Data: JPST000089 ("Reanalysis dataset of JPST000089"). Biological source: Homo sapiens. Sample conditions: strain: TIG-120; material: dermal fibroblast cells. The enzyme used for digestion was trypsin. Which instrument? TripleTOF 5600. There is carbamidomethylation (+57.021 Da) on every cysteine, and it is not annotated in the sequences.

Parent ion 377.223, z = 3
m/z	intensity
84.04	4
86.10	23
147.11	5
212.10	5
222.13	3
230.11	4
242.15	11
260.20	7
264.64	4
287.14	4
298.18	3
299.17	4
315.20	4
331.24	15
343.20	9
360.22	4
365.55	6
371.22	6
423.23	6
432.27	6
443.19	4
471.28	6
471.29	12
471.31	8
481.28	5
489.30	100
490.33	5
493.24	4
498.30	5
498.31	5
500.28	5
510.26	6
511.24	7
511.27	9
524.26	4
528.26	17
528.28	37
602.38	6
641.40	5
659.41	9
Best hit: LQTQGLGTALK
Match confidence: near certain
Modified residues: none | Molecular formula: C49H88N14O16 | Theoretical neutral mass: 1128.6503 Da | Intensity explained: 73% | Neutral mass: 1128.647 Da | Order not fixed by the main ion series: L1-Q2
Assigned peaks:
imm(Q-17)	84.04
imm(L/I)	86.10
y1	147.11
b2	242.15
y2	260.20
internal TQG	287.14
internal QGL	299.17
a3	315.20
y3	331.24
b3	343.20
parent-18^3	371.22
y4	432.27
y5-18	471.29
y5	489.30
y10-17^2	500.28
b5-18	510.26
b5-17	511.24
b5	528.28
y6	602.38
y7-18	641.40
y7	659.41